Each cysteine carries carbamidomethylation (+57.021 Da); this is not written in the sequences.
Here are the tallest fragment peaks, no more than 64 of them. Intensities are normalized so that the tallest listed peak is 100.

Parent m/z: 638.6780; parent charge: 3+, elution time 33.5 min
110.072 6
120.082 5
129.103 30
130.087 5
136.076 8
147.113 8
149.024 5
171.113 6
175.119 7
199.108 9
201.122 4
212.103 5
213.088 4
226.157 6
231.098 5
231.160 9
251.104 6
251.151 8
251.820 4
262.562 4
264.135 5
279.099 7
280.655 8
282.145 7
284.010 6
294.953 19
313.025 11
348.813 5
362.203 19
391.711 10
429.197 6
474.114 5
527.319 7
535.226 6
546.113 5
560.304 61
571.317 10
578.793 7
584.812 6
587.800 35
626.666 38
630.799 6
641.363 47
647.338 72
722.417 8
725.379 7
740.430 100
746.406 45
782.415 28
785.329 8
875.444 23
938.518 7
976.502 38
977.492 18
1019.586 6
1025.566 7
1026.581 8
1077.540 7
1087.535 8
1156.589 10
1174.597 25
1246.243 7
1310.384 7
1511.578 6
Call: KPTTVNVPTTEVSPTSQK
ID confidence: high, 99%
Theoretical neutral mass: 1913.0106 Da
Mass error: +0.8 ppm
Protein match: Complement decay-accelerating factor (CD55, P08174)
Observed mass: 1913.012 Da
Fragment ions: y1-H2O (129.103), y1-NH3 (130.087), y1 (147.113), internal-PT-CO (171.113), internal-PT (199.108), internal-TV (201.122), internal-TE-H2O (213.088), b2 (226.157), internal-TE (231.098), y5++ (280.655), y3 (362.203), internal-PTTE (429.197), b5 (527.319), y5 (560.304), y11-H2O++ (578.793), b11++ (584.812), y11++ (587.800), b6 (641.363), y6 (647.338), b7-H2O (722.417), b7 (740.430), y7 (746.406), y8 (875.444), b9 (938.518), y9 (976.502), y10 (1077.540), y11-H2O (1156.589), y11 (1174.597)

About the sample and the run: The origin of the sample is Homo sapiens. Fragmentation method: HCD.